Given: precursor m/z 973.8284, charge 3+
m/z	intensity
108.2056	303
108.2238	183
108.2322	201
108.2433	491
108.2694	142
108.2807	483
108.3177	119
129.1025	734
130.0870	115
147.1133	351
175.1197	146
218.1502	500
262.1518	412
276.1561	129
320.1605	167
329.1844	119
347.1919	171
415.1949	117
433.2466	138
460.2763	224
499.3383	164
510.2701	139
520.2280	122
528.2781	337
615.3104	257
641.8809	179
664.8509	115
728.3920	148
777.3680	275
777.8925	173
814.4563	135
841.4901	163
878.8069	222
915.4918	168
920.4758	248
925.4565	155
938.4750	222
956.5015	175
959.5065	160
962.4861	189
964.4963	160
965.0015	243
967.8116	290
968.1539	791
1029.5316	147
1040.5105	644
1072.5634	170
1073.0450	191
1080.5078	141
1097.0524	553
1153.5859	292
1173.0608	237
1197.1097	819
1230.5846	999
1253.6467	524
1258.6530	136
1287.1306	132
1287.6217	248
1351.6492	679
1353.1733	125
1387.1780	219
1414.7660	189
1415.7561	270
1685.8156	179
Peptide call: NGDKLSILGFGAMRLPTKENGSIDEEK
Match probability: 90%
Competing matches: nothing close
Modified residues: none; Calculated mass: 2918.4808 Da; Precursor mass error: -6.0 ppm; Protein match: 4Fe-4S ferredoxin-type domain-containing protein (HNP95_000930, A0A7J9PT68); Protein positions: 9-35; Observed mass: 2918.463 Da
Fragment annotation: 147.1133 = y1, 276.1561 = y2, 520.2280 = y4, 777.3680 = y7, 415.1949 = b4, 528.2781 = b5, 615.3104 = b6, 728.3920 = b7, 841.4901 = b8, 1387.1780 = b26²⁺, 129.1025 = y1-H2O, 130.0870 = y1-NH3, 510.2701 = b5-H2O, 968.1539 = p-NH3³⁺

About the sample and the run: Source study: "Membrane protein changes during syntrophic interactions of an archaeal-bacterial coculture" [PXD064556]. Species listed for the study: Nitratidesulfovibrio vulgaris str. Hildenborough and Methanococcus maripaludis S2. For digestion, trypsin was used. The spectra come from Orbitrap Exploris 480, and fragmentation was by HCD.